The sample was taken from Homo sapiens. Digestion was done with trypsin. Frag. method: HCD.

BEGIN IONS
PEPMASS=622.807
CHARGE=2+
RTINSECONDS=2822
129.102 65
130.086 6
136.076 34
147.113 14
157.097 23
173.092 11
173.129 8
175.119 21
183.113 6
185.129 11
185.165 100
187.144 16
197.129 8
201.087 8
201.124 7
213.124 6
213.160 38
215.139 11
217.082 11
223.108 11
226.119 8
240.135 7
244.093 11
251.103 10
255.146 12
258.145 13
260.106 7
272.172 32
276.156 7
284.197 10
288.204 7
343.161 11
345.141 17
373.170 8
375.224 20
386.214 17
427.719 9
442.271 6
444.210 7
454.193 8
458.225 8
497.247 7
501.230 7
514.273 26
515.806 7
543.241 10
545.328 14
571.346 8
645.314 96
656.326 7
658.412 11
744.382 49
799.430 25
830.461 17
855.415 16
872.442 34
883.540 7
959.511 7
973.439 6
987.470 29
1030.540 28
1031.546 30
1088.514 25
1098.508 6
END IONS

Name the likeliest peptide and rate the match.
(+43.01)-LTDQVMQNPR
Certainty: 99%
Other contenders: none found

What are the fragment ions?
129.102 (a1), 157.097 (b1), 175.119 (y1), 217.082 (internal-TD), 240.135 (b2-H2O), 244.093 (internal-DQ), 255.146 (y2-NH3), 258.145 (b2), 260.106 (internal-MQ), 272.172 (y2), 343.161 (internal-DQV), 345.141 (internal-TDQ), 373.170 (b3), 386.214 (y3), 444.210 (internal-TDQV), 497.247 (y4-NH3), 501.230 (b4), 514.273 (y4), 645.314 (y5), 744.382 (y6), 855.415 (y7-NH3), 872.442 (y7), 973.439 (b8), 987.470 (y8), 1088.514 (y9)

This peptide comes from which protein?
Nucleosome assembly protein 1-like 4 (NAP1L4, Q99733), residues 27 to 36.

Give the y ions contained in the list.
y1, y2, y3, y4, y5, y6, y7, y8 and y9.

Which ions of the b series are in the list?
b1, b2, b3, b4 and b8.